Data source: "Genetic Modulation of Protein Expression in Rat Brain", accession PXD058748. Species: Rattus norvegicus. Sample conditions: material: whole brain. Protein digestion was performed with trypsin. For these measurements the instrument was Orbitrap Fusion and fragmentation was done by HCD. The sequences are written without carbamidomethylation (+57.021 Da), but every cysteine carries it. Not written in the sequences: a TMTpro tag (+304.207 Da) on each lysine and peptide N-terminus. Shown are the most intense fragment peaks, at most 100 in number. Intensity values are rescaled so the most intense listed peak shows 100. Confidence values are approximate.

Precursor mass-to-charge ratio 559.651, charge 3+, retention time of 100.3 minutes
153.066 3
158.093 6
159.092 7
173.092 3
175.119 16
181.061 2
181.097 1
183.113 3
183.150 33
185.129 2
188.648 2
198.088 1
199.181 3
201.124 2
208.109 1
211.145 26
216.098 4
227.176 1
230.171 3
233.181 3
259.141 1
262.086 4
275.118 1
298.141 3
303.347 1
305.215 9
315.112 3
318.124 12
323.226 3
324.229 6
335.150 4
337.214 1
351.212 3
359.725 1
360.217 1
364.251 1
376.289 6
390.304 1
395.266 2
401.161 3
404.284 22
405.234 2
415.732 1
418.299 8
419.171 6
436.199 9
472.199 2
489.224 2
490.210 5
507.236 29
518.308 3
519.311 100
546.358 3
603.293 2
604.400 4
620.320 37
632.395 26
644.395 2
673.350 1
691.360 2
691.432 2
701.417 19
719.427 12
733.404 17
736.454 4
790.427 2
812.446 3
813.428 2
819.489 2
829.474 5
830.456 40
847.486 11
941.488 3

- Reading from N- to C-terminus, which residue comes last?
  That is arginine (R).

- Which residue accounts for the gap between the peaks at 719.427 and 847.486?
  The two peaks differ by 128.059; this matches glutamine (Q), residue mass 128.059.

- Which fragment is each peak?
  m/z 519.311: b2
m/z 830.456: y7
m/z 620.320: y5
m/z 183.150: int. PL-CO
m/z 507.236: y4
m/z 211.145: int. PL
m/z 632.395: b3
m/z 404.284: b1
m/z 701.417: b4-H2O
m/z 733.404: y6
m/z 175.119: y1
m/z 318.124: y2-NH3
m/z 719.427: b4
m/z 847.486: b5
m/z 436.199: y3
m/z 305.215: whole tag
m/z 419.171: y3-NH3
m/z 376.289: a1
m/z 158.093: y1-NH3
m/z 324.229: int. PLI
m/z 490.210: y4-NH3
m/z 829.474: b5-H2O
m/z 262.086: int. TC
m/z 216.098: int. SQ
m/z 604.400: a3
m/z 335.150: y2
m/z 199.181: int. LI-CO
m/z 183.113: int. LS-H2O
m/z 941.488: y8-NH3
m/z 812.446: y7-H2O
m/z 173.092: int. AT
m/z 819.489: a5
m/z 201.124: int. LS
m/z 691.432: a4
m/z 489.224: y4-H2O
m/z 603.293: y5-NH3
m/z 185.129: int. IA
m/z 395.266: int. PLIA
m/z 813.428: y7-NH3
m/z 198.088: int. SQ-H2O
m/z 227.176: int. LI
m/z 415.732: y7^2

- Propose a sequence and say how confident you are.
  VDLSQPLIATCR
Conf.: very high
Close rivals: none found